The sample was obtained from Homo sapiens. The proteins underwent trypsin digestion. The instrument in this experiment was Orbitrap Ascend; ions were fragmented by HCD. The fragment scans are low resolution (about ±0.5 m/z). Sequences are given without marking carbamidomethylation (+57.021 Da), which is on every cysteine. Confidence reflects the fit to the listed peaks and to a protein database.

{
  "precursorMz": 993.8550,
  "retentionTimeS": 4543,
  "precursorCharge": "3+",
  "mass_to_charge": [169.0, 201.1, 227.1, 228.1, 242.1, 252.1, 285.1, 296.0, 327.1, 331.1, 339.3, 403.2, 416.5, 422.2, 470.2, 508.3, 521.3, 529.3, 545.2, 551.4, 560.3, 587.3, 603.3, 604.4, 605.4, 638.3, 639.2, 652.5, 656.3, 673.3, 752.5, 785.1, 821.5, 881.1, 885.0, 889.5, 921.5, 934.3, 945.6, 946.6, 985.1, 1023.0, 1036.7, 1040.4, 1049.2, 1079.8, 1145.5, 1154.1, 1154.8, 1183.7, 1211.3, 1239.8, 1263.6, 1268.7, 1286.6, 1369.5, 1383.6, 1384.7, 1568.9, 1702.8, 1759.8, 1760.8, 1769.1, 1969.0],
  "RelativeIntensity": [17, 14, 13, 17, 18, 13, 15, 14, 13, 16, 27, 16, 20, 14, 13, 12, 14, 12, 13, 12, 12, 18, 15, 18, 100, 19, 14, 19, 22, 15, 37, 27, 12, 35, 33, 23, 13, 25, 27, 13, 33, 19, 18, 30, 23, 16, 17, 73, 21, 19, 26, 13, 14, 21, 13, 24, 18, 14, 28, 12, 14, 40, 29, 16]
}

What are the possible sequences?
SENLDNPIQTVSLGQSLFFHFPPLLR(+10.01) (very high)

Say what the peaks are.
508.3 -> y(4)+, 605.4 -> y(5)+, 752.5 -> y(6)+, 889.5 -> y(7)+, 1036.7 -> y(8)+, 1183.7 -> y(9)+, 1568.9 -> y(13)+, 785.1 -> y(13)++, 1769.1 -> y(15)+, 885.0 -> y(15)++, 1969.0 -> y(17)+, 985.1 -> y(17)++, 1049.2 -> y(18)++, 1154.1 -> y(20)++, 1211.3 -> y(21)++, 1268.7 -> y(22)++, 331.1 -> b(3)+, 673.3 -> b(6)+, 587.3 -> y(5)-H2O+, 656.3 -> b(6)-NH3+